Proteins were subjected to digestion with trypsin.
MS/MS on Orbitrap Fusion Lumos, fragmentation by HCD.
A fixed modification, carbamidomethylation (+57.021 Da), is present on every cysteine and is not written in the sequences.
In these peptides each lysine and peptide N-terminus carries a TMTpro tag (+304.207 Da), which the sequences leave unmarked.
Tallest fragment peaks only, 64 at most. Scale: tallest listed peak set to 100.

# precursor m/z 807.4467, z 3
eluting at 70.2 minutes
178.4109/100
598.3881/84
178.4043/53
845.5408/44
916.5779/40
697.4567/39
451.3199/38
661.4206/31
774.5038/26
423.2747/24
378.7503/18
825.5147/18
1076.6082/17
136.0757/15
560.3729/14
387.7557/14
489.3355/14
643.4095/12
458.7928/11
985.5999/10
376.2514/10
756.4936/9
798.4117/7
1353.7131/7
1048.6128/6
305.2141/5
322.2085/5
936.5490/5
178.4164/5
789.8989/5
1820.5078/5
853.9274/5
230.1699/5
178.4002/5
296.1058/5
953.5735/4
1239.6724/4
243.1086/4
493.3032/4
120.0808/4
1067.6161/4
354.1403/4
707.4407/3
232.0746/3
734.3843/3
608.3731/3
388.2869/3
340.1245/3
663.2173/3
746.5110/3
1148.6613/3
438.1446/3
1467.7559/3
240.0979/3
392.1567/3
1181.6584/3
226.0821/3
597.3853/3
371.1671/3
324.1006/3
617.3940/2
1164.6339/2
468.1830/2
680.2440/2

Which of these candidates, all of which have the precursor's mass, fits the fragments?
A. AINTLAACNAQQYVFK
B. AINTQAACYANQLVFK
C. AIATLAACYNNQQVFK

(C)
Compare the matched b and y ions: 5 for A, 5 for B and 18 for C.

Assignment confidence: almost certain, 99%
Peak annotations: 598.3881: y2, 845.5408: b6, 916.5779: b7, 697.4567: y3, 451.3199: y1, 661.4206: b4, 774.5038: b5, 825.5147: y4, 1076.6082: b8, 136.0757: immonium Y, 560.3729: b3, 489.3355: b2, 643.4095: b4-18, 376.2514: b1, 756.4936: b5-18, 1353.7131: b10, 1048.6128: a8, 305.2141: tag ion, 936.5490: y5-17, 296.1058: internal CY-28, 953.5735: y5, 1239.6724: b9, 243.1086: internal NQ, 120.0808: immonium F, 1067.6161: y6, 232.0746: internal AC, 746.5110: a5, 438.1446: internal CYN, 1467.7559: b11, 392.1567: internal YNN, 1181.6584: y7, 371.1671: internal NQQ, 324.1006: internal CY, 1164.6339: y7-17